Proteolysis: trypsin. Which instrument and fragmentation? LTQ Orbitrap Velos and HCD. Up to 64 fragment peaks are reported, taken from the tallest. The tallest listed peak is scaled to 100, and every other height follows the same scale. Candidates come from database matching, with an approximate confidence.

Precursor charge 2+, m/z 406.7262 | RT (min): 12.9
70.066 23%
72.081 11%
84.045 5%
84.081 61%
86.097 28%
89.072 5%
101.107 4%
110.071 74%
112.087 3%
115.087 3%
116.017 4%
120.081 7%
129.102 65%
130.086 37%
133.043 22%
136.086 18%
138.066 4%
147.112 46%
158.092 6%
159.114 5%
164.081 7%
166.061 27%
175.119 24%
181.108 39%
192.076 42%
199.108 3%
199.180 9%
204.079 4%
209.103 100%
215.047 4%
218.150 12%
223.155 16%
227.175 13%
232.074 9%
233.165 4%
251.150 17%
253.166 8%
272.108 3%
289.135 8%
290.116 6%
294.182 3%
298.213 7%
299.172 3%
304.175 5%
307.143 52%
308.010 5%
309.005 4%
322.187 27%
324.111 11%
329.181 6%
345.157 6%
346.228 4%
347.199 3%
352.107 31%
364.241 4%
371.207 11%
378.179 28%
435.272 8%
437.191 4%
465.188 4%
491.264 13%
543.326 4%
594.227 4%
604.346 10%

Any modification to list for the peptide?
Yes, namely carbamidomethylation on C6.

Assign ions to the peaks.
147.11 [y1+] | 307.14 [y2+] | 378.18 [y3+] | 491.26 [y4+] | 604.35 [y5+] | 371.21 [y6++] | 209.10 [b2+] | 322.19 [b3+] | 435.27 [b4+] | 129.10 [y1-H2O+] | 130.09 [y1-NH3+] | 289.14 [y2-H2O+] | 290.12 [y2-NH3+] | 304.18 [b3-H2O+] | 181.11 [a2+] | 199.18 [int. LL-CO] | 204.08 [int. AC(cam)-CO] | 223.16 [int. HL-CO] | 227.18 [int. LL] | 232.07 [int. AC(cam)] | 251.15 [int. HL] | 298.21 [int. LLA] | 345.16 [int. LAC(cam)] | 84.08 [immonium K-NH3] | 86.10 [immonium L/I] | 101.11 [immonium K] | 110.07 [immonium H] | 133.04 [immonium C(cam)]

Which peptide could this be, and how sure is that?
  AHLLAC(cam)K (99%)